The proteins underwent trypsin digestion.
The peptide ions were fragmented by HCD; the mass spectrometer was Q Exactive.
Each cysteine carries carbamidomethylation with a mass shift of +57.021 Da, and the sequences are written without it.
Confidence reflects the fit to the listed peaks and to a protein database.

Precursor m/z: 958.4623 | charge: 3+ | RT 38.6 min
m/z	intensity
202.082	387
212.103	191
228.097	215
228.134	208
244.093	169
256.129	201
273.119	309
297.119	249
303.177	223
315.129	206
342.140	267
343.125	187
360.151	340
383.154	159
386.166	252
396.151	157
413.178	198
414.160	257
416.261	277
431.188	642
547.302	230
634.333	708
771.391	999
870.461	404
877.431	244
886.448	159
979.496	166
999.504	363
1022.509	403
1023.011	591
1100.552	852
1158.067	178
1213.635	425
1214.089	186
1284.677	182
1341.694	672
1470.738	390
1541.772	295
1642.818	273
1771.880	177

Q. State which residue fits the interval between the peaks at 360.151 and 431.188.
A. Gap of 71.037 observed, consistent with residue mass 71.037 for alanine (A).

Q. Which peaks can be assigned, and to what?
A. 303.177 [y2 +QR]; 416.261 [y3 +L]; 547.302 [y4 +M]; 634.333 [y5 +S]; 771.391 [y6 +H]; 870.461 [y7 +V]; 999.504 [y8 +E]; 1100.552 [y9 +T]; 1213.635 [y10 +L]; 1284.677 [y11 +A]; 1341.694 [y12 +G]; 1470.738 [y13 +E]; 1541.772 [y14 +A]; 1642.818 [y15 +T]; 1022.509 [y19++]; 1158.067 [y22++ +DGV]; 360.151 [b4]; 431.188 [b5 +A]; 877.431 [y16-NH3++]; 228.097 [b3-H2O]; 342.140 [b4-H2O]; 343.125 [b4-NH3]; 413.178 [b5-H2O]; 414.160 [b5-NH3]; 202.082 [SN internal]; 228.134 [VQ internal]; 244.093 [QD internal]; 273.119 [SNA internal]; 315.129 [AQD internal]; 1023.011 [y19++ M+1]

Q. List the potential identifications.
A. ASSNAQDGVSSVQTAEGALTEVHSMLQR (prob. 99%)

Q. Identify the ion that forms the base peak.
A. The peak at m/z 771.391 comes from y6, that is, the last 6 residues (HSMLQR), charge 1+.

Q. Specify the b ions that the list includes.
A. b4 and b5.

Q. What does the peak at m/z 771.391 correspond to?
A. The signal at m/z 771.391 corresponds to y6, namely the last 6 residues (HSMLQR), charge 1+.

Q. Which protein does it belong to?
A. Flagellin (A7IZH7, Roseburia intestinalis), residues 13 to 40; it is shared, with other genes numbering 2.